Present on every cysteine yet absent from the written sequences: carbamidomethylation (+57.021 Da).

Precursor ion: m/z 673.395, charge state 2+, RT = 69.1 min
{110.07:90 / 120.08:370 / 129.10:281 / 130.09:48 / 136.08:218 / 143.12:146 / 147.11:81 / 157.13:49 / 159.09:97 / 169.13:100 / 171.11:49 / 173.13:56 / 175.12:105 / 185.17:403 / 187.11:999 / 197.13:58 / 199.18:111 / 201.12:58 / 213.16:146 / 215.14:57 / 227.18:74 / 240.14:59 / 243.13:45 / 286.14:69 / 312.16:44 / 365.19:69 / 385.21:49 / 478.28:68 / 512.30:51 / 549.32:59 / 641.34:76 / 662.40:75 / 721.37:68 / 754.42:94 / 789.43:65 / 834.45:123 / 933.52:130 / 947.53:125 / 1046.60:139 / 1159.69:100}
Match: VLGDLAINHIIPA
Certainty: medium, 75%
Interpreted peaks:
187.11: y2
185.17: a2
143.12: int. LG-28
213.16: b2
1046.60: b10
933.52: b9
199.18: int. II-28
1159.69: b11
110.07: imm. H
227.18: int. II
365.19: int. INH
286.14: int. LGD
478.28: int. INHI
171.11: int. LG
385.21: b4

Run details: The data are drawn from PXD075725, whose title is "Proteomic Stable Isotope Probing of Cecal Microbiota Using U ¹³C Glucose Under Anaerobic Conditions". Recorded for this sample: organism: mouse cecal microbiota; treatment: 100% U-13C glucose labelling; medium: deoxygenated M9 medium with 0.3 g/L sodium thioglycolate; setting: anaerobic incubation. Proteolysis: trypsin. How were the spectra acquired? On Orbitrap Fusion Lumos, using HCD.